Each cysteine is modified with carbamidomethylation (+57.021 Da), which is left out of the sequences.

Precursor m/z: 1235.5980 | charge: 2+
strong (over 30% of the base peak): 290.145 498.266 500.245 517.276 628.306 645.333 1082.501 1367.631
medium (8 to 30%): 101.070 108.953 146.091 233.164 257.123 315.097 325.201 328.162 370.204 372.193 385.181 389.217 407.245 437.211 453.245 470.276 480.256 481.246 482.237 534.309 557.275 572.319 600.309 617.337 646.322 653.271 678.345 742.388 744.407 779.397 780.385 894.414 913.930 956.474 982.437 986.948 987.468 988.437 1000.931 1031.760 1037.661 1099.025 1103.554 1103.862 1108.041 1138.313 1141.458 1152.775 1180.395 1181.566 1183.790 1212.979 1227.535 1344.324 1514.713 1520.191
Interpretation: GAQQLFPDVFGEVTSDTQLFDR
Certainty: 99%
PTMs: none
Formula: C110H164N28O37
Monoisotopic mass: 2469.1812 Da
Matched intensity: 56%
Protein: Fe3+-hydroxamate ABC transporter substrate-binding protein (HFX_1529, I3R4S6)
Observed mass: 2469.181 Da
Stretches of unproven order: G1-Q3, D8-V9, G11-E12, T14-S15, Q18-L19, D21-R22
Peak labels:
y2 290.15
y3 437.21
y5 678.35
y6 779.40
y7 894.41
y9 1082.50
y10 1181.57
y12 1367.63
y13 1514.71
y17++ 986.95
b3 257.12
b4 385.18
b5 498.27
b6 645.33
b7 742.39
b9 956.47
b10 1103.55
y19-NH3++ 1099.03
b5-H2O 480.26
b5-NH3 481.25
b6-NH3 628.31
a2 101.07
a6 617.34
internal-AQQ 328.16
internal-QQL 370.20
internal-QLF 389.22
internal-QQLF 517.28

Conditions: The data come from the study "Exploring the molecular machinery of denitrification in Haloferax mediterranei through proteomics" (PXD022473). The sample was prepared from Haloferax mediterranei ATCC 33500. Experimental condition: strain: R-4 (ATCC 33500); material: membrane fraction (detergent micelles); genotype: wild type; treatment: anaerobic with 50 mM nitrate (denitrifying); time: 6 days anaerobic incubation; medium: 20% salt water with 0.5% yeast extract; extract: Triton X-100 solubilised membrane proteins; method: reversed-phase peptide LC, positive ESI QTOF, Auto MS/MS. Protein digestion was performed with trypsin. Fragmentation technique: CID.